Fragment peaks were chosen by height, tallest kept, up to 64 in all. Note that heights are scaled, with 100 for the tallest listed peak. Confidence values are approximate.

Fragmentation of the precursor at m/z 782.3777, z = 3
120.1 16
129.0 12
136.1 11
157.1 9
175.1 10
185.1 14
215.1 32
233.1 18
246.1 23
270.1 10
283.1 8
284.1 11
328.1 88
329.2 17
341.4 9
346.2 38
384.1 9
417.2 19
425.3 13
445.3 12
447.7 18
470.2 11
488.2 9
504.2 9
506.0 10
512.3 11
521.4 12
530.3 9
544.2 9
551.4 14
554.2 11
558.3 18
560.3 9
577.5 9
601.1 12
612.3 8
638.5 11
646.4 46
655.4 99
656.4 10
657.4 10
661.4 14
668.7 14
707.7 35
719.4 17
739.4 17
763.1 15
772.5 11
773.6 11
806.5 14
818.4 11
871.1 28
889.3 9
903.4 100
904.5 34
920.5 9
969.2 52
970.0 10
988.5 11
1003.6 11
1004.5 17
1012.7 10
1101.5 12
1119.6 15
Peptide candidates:
* [-17.0265]-QLPSPVTDRDGWAAEGKESYR	confident
Theoretical neutral mass: 2344.1084 Da
Precursor error: +1.2 ppm
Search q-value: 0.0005
Precursor neutral mass: 2344.111 Da
Order not fixed by the main ion series: Q1-L2, T7-D8, R9-W12, A13-K17
Annotation: 136.1 -> immonium Y, 157.1 -> y1-H2O, 175.1 -> y1, 425.3 -> y3, 488.2 -> b5-H2O, 506.0 -> y9²⁺ or b5, 554.2 -> y4, 646.4 -> y17³⁺, 668.7 -> b12²⁺, 707.7 -> y19³⁺, 739.4 -> y6 or b14²⁺, 763.1 -> y13²⁺, 871.1 -> y15²⁺, 920.5 -> y16²⁺, 969.2 -> y17²⁺, 1004.5 -> b19²⁺, 1012.7 -> y18²⁺

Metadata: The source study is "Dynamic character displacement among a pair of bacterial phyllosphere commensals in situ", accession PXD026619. Species in the dataset: Rhizobium sp. Leaf68 and Sphingomonas sp. Leaf257. The proteins underwent trypsin digestion. Instrument = Orbitrap Fusion; fragmentation = HCD. Fragment masses are of low resolution, good to about 0.5 m/z.